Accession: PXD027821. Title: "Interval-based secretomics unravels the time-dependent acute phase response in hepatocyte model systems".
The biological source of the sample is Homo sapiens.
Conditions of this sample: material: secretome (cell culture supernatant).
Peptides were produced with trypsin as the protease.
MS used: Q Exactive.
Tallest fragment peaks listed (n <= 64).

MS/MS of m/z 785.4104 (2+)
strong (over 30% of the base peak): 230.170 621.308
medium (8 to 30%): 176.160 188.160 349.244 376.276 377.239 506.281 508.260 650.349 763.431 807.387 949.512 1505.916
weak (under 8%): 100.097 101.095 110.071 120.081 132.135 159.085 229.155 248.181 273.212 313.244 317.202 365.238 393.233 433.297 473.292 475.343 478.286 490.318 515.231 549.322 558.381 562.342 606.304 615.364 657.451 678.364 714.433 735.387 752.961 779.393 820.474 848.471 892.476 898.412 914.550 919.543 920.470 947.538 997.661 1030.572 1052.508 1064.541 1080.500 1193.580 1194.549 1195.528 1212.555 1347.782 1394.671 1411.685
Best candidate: (+229.16)-FEDWLC(+57.02)NK(+229.16)
Assignment confidence: firm
Other candidates: none
Modified residues: a TMT 6/10/11-plex tag on the N-terminus, carbamidomethylation on C6 and a TMT 6/10/11-plex tag on K8; Elemental formula: C66[13C]8H110N14[15N]2O19S; Calculated mass: 1568.8063 Da; Precursor mass error: -0.0 ppm; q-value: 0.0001; Protein's organism: Homo sapiens; Precursor neutral mass: 1568.806 Da; Residues the ladder does not order: none
Fragment assignments: 376.28 [y1 +K(+229.16)], 490.32 [y2 +N], 650.35 [y3 +C(+57.02)], 763.43 [y4 +L], 949.51 [y5 +W], 1064.54 [y6 +D], 1193.58 [y7 +E], 377.24 [b1 +(+229.16)-F], 506.28 [b2 +E], 621.31 [b3 +D], 807.39 [b4 +W], 920.47 [b5 +L], 1080.50 [b6 +C(+57.02)], 1194.55 [b7 +N], 473.29 [y2-17], 349.24 [a1], 478.29 [a2], 779.39 [a4], 892.48 [a5], 1052.51 [a6], 120.08 [imm F], 230.17 [tag ion]